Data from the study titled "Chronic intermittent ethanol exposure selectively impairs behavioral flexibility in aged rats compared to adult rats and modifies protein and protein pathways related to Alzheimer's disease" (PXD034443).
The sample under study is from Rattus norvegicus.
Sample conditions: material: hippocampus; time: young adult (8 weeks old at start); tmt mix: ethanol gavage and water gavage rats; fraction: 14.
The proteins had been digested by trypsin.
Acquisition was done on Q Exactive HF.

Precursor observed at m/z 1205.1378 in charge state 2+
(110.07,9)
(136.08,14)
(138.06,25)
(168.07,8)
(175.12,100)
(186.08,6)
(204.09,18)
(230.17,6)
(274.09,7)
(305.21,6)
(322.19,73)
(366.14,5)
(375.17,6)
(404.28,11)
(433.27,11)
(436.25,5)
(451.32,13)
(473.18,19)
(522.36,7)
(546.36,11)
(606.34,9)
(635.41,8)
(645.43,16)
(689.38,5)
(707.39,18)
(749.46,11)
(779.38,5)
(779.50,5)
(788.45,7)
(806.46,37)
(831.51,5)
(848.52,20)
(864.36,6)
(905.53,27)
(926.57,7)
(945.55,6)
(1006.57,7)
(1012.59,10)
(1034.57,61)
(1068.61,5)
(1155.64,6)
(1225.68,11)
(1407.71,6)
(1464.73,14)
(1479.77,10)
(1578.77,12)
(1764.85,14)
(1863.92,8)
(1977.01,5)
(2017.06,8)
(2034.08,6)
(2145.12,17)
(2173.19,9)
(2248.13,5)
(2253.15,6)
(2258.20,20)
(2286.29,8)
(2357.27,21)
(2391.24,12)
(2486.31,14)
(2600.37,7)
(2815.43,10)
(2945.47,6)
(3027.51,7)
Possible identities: {"[TMTpro]-QIVWNGPVGVFEWEAFAR": "98%"}
PTMs: a TMTpro tag on the N-terminus
Elemental formula: C109[13C]7H166N26[15N]2O28
Calculated monoisotopic mass: 2408.2602 Da
Precursor error: +0.4 ppm
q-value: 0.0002
Precursor neutral mass: 2408.261 Da
Order not shown by the fragments: P7-E12, W13-A15, F16-A17
Annotated peaks: y1 175.12, b3 645.43, y13 1464.73, y15 1764.85, y14 1578.77, b1 433.27, b2 546.36, b15 2017.06, y16 1863.92, whole tag 305.21, b5 945.55, y12 1407.71, b4 831.51, y6 779.38, y17 1977.01